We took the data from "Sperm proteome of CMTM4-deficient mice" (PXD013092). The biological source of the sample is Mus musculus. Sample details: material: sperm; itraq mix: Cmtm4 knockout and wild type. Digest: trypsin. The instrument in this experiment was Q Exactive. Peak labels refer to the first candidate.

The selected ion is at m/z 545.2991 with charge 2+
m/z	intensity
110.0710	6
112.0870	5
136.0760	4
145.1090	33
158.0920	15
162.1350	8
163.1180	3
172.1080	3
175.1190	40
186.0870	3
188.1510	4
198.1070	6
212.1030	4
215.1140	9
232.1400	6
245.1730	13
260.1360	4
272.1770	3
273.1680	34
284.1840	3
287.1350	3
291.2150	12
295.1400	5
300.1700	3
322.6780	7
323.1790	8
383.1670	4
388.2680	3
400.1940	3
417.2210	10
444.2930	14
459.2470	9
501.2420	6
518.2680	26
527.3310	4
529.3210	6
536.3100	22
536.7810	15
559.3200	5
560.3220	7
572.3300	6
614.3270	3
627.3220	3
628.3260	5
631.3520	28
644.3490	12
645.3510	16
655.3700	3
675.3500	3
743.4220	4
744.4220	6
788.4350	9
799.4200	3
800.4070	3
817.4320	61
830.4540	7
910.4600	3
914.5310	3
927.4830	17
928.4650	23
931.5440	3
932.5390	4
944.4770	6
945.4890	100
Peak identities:
ion	m/z
y_1 +R	175.1190
y_2 +G	232.1400
y_4 +GQ	417.2210
y_5 +T	518.2680
y_6 +L	631.3520
y_7 +W	817.4320
b_1 +(+144.10)-Q	273.1680
b_2 +W	459.2470
b_3 +L	572.3300
y_1-NH3	158.0920
y_2-NH3	215.1140
y_4-NH3	400.1940
y_5-NH3	501.2420
y_6-NH3	614.3270
y_7-H2O	799.4200
y_7-NH3	800.4070
b_4-H2O	655.3700
a_1	245.1730
precursor-NH3++	536.7810
int. GQ	186.0870
int. WL-CO	272.1770
int. TGQ	287.1350
int. WL	300.1700
immonium R-NH3	112.0870
intact tag	145.1090
Suggested sequence: (+144.10)-QWLTGQGR [0.99]
Mods: an iTRAQ 4-plex tag on the N-terminus
Molecular formula: C45[13C]3H76N15[15N]O13
Precursor error: -1.1 ppm
Bond coverage: 6 of 7
Organism: Mus musculus
Stretches of unproven order: G5-Q6